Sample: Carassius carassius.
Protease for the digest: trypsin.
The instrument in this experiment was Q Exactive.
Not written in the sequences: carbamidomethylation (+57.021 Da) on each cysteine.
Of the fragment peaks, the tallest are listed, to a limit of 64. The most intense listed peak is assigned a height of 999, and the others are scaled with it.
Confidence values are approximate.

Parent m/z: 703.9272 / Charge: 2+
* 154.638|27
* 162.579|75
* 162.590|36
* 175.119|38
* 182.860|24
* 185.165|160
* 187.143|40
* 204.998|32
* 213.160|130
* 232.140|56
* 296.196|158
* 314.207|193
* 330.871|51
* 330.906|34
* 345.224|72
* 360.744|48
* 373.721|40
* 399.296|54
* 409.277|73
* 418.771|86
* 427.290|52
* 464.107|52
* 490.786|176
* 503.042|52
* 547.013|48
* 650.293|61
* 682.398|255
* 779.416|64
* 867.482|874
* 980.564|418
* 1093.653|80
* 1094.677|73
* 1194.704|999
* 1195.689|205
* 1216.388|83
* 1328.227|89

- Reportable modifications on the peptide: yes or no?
  No, there is none to report.

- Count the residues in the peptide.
  13 residues.

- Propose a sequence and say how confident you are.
  IVTLLGQHSIIGR (0.99)

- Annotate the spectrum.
  175.119 = y1, 185.165 = a2, 213.160 = b2, 232.140 = y2, 296.196 = b3-H2O, 314.207 = b3, 345.224 = y3, 399.296 = a4, 409.277 = b4-H2O, 427.290 = b4, 490.786 = y9++, 682.398 = y6, 867.482 = y8, 980.564 = y9, 1093.653 = y10, 1194.704 = y11

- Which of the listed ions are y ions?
  y1, y2, y3, y6, y8, y9, y10 and y11.